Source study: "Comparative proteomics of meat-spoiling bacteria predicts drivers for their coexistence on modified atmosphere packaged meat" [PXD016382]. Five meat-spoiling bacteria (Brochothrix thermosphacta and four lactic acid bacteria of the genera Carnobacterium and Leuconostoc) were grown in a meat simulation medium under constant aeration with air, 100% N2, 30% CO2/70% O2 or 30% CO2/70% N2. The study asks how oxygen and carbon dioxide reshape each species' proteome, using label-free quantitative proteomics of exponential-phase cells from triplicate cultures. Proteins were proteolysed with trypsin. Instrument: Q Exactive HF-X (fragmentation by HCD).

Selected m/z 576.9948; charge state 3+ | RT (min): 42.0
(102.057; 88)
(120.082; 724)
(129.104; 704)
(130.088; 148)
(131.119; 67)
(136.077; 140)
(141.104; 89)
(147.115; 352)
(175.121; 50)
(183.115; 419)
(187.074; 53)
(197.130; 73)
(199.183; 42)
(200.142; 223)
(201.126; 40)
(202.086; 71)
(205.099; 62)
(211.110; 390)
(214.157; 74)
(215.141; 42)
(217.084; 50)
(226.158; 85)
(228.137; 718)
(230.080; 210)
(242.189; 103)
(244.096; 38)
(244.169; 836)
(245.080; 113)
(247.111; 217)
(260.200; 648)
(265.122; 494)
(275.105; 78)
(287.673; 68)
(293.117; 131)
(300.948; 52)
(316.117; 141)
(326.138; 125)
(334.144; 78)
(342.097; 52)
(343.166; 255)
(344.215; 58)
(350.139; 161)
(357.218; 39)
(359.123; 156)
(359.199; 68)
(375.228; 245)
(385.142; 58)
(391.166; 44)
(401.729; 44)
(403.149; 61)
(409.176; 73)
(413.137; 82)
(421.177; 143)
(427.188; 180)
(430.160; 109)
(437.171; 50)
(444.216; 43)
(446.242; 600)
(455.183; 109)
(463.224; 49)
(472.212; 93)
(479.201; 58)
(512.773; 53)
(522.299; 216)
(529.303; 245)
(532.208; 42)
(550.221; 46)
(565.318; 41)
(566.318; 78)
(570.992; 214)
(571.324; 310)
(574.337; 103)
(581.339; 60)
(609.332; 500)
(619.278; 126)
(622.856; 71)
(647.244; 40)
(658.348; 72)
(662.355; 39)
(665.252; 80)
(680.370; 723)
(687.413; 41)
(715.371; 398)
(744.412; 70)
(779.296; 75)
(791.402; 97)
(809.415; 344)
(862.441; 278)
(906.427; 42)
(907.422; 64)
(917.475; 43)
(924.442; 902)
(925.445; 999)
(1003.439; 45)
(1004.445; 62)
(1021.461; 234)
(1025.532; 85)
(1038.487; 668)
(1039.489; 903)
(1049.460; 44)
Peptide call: QLDKITLDDIKPSSR, 0.90
Modified residues: none
Molecular formula: C74H129N21O26
Intensity explained: 10%
Backbone bonds with an ion: 9 of 14
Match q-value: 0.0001
Precursor neutral mass: 1727.963 Da
Peak identities: y1 = 175.121, a2 = 214.157, y5++ = 287.673, y6++ = 344.215, y7++ = 401.729, y4 = 446.242, b9-H2O++ = 512.773, y10++ = 566.318, precursor-H2O+++ = 570.992, precursor-NH3+++ = 571.324, y5 = 574.337, b5-NH3 = 581.339, y11++ = 622.856, y6 = 687.413, y13++ = 744.412, y8 = 917.475, b9-NH3 = 1025.532
Likely interfering peptide: INDEASFDLK/2 at m/z 576.29, with y1 = 147.115, b2 = 228.137, y2 = 260.200, b3 = 343.166, y3 = 375.228, b4 = 472.212, y4 = 522.299, y5 = 609.332, y6 = 680.370, y7 = 809.415, y8 = 924.442, y9 = 1038.487